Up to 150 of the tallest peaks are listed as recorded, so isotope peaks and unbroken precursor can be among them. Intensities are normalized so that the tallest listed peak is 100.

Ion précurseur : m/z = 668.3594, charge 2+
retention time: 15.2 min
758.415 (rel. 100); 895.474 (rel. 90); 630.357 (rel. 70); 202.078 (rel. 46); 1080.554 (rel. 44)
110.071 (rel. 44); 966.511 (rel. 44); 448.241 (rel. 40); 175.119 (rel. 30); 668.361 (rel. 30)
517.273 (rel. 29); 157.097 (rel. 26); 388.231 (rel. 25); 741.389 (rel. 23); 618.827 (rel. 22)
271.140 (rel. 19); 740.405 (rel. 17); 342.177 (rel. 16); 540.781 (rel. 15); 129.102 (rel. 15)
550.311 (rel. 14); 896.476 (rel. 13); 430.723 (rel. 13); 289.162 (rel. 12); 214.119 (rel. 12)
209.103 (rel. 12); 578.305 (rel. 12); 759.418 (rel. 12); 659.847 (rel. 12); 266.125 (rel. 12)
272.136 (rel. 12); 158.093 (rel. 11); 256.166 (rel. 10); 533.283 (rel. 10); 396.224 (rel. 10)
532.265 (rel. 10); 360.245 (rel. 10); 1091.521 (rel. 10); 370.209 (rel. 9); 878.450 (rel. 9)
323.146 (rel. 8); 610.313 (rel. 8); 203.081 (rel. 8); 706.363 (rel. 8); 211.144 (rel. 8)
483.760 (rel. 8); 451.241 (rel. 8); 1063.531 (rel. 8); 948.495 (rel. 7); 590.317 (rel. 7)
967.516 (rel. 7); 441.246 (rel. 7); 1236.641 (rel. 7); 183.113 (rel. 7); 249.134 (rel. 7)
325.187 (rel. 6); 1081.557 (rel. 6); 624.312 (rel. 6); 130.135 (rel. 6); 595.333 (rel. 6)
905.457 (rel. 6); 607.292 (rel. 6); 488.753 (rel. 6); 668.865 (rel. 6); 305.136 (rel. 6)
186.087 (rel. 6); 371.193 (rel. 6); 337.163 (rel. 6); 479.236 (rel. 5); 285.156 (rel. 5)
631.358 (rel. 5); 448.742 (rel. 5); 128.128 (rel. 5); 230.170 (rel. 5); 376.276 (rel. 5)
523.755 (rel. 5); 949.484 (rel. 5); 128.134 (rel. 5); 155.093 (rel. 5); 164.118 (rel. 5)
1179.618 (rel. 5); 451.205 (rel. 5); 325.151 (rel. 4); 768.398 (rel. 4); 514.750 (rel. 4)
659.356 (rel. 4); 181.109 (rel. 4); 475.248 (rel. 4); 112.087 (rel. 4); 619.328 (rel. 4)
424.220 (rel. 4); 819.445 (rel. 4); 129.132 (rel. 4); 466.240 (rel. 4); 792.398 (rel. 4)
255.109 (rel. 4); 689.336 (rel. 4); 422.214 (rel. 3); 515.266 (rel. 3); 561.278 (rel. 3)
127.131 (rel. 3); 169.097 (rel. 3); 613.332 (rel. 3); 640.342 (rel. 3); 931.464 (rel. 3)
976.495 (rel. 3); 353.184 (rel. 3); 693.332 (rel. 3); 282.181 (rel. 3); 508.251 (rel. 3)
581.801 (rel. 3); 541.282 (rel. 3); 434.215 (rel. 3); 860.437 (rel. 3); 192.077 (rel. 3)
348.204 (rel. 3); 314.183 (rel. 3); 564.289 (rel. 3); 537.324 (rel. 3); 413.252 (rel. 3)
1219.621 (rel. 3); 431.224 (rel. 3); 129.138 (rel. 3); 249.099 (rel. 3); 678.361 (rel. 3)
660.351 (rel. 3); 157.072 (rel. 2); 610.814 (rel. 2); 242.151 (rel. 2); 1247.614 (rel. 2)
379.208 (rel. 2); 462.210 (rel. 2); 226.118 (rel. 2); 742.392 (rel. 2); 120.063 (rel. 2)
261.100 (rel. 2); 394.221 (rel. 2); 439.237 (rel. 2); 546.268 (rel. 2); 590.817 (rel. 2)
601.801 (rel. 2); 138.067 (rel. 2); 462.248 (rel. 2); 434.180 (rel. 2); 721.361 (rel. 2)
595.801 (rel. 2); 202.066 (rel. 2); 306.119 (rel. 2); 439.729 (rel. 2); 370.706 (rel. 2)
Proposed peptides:
1. VGVNAHQLEVNR (99%)
Modifications: none | Elemental formula: C56H94N20O18 | Calculated mass: 1334.7055 Da | Precursor mass error: -0.9 ppm | Bonds covered: 11 of 11 | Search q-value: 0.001 | Residues the ladder does not order: none
Fragment assignments: 110.071 (imm(H)); 112.087 (imm(R-NH3)); 127.131 (reporter ion); 128.128 (reporter ion); 128.134 (reporter ion); 129.132 (reporter ion); 129.138 (reporter ion); 130.135 (reporter ion); 157.097 (b2+); 158.093 (y1-NH3+); 175.119 (y1+); 181.109 (AH-CO internal); 186.087 (NA internal); 209.103 (AH internal); 214.119 (VN internal); 242.151 (QL internal); 256.166 (b3+); 266.125 (HQ internal); 271.140 (GVN internal); 272.136 (y2-NH3+); 285.156 (VNA internal); 289.162 (y2+); 323.146 (NAH internal); 337.163 (AHQ internal); 342.177 (GVNA internal); 353.184 (b4-NH3+); 370.209 (b4+); 371.193 (QLE internal); 379.208 (HQL internal); 388.231 (y3+); 413.252 (a5+); 422.214 (VNAH internal); 424.220 (b5-NH3+); 439.237 (y7-H2O++); 439.729 (y7-NH3++); 441.246 (b5+); 448.241 (y7++); 448.742 (y7++ iso1); 451.205 (NAHQ internal); 466.240 (b9-NH3++); 475.248 (y8-NH3++); 483.760 (y8++); 508.251 (HQLE internal); 517.273 (y4+); 532.265 (y9-NH3++); 540.781 (y9++); 541.282 (y9++ iso1); 550.311 (a6+); 561.278 (b6-NH3+); 578.305 (b6+); 581.801 (y10-NH3++); 590.317 (y10++); 590.817 (y10++ iso1); 610.313 (y11-NH3++); 610.814 (y11-NH3++ iso1); 613.332 (y5-NH3+); 618.827 (y11++); 619.328 (y11++ iso1); 630.357 (y5+); 631.358 (y5+ iso1); 659.356 (precursor-H2O++); 659.847 (precursor-NH3++); 660.351 (precursor-NH3++ iso1); 668.361 (precursor++); 668.865 (precursor++ iso1); 689.336 (b7-NH3+); 706.363 (b7+); 740.405 (y6-H2O+); 741.389 (y6-NH3+); 742.392 (y6-NH3+ iso1); 758.415 (y6+); 759.418 (y6+ iso1); 819.445 (b8+); 878.450 (y7-NH3+); 895.474 (y7+); 896.476 (y7+ iso1); 931.464 (b9-NH3+); 948.495 (b9+); 949.484 (y8-NH3+); 966.511 (y8+); 967.516 (y8+ iso1); 1063.531 (y9-NH3+); 1080.554 (y9+); 1081.557 (y9+ iso1); 1179.618 (y10+); 1219.621 (y11-NH3+); 1236.641 (y11+)

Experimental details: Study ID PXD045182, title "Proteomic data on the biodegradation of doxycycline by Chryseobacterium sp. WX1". Sample organism: Chryseobacterium sp. P567. Digested with trypsin. Which instrument and fragmentation? Orbitrap Exploris 480 and HCD.